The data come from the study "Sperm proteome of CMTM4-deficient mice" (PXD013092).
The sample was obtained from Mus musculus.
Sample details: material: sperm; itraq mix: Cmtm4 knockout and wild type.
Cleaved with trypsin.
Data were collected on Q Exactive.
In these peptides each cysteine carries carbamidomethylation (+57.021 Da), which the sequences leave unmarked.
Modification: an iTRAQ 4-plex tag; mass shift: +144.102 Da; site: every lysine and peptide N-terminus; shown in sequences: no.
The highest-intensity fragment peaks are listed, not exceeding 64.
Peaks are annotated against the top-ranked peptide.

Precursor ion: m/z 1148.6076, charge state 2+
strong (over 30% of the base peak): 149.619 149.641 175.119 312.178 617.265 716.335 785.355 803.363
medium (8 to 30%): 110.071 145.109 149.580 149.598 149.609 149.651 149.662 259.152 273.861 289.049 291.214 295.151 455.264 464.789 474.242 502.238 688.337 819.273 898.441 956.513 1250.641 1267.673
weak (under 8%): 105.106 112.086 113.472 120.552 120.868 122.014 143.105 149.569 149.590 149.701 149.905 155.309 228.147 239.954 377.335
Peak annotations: {"y1": 175.119, "y2": 312.178, "y11": 1267.673, "b1": 259.152, "b3": 502.238, "b4": 617.265, "b5": 716.335, "b6": 803.363, "y2-17": 295.151, "b6-18": 785.355, "b7-18": 898.441, "a3": 474.242, "a5": 688.337, "int(PPLF)": 455.264, "imm(H)": 110.071, "imm(R-17)": 112.086, "cleaved tag": 145.109}
Best candidate: NNEDVSIIPPLFTVSVDHR
How sure: fairly confident, 90%
Mods: only the fixed ones; Chemical formula: C99[13C]3H162N27[15N]O32; Calculated mass: 2295.1981 Da; Error: +1.1 ppm; Explained intensity: 64%; Cleavages seen: 8 of 18; Order not fixed by the main ion series: N2-E3, P9-D17